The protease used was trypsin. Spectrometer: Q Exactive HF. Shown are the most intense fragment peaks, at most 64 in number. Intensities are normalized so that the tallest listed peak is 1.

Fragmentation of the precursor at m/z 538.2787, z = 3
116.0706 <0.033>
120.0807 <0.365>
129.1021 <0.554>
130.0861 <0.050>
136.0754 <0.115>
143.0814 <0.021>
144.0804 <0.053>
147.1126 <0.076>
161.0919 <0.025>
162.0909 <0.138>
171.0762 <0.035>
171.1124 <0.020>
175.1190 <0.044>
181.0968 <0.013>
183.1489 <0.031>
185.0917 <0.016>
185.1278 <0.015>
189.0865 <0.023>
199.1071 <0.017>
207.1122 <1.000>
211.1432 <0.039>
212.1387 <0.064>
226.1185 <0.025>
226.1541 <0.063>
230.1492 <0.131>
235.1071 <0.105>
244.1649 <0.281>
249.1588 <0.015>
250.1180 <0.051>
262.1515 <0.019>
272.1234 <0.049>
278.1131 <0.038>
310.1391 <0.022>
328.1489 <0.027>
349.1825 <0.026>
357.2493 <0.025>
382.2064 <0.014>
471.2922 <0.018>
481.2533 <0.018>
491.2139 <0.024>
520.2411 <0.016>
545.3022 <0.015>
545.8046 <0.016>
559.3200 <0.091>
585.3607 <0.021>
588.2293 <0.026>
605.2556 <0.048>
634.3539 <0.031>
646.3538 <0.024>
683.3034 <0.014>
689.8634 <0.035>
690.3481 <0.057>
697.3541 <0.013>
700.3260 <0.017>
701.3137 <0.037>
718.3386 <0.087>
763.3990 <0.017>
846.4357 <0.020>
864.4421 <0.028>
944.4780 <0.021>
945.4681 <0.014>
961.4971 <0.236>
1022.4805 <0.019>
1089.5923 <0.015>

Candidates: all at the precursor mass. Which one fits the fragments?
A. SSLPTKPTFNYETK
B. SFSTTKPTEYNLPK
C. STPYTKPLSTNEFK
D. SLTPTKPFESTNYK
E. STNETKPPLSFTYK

Candidate B, SFSTTKPTEYNLPK. In terms of matched b and y ions, the counts are 2 for A, 15 for B, 3 for C, 2 for D and 3 for E.

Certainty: 0.99
Interpreted peaks:
147.11	y1 +K
244.16	y2 +P
357.25	y3 +L
471.29	y4 +N
634.35	y5 +Y
763.40	y6 +E
382.21	y6++
864.44	y7 +T
961.50	y8 +P
481.25	y8++
1089.59	y9 +K
545.30	y9++
646.35	y11++ +TT
689.86	y12++ +S
235.11	b2 +SF
129.10	y1-H2O
130.09	y1-NH3
226.15	y2-H2O
846.44	y7-H2O
944.48	y8-NH3
207.11	a2
161.09	int(ST-CO)
171.08	int(ST-H2O)
171.11	int(PT-CO)
181.10	int(PT-H2O)
183.15	int(LP-CO)
189.09	int(ST)
199.11	int(PT)
211.14	int(LP)
212.14	int(TK-H2O)
230.15	int(TK)
250.12	int(YN-CO)
278.11	int(YN)
310.14	int(PTE-H2O)
328.15	int(PTE)
491.21	int(PTEY)
520.24	int(EYNL)
605.26	int(PTEYN)
718.34	int(PTEYNL)
120.08	F immonium
136.08	Y immonium
545.80	y9++ isotope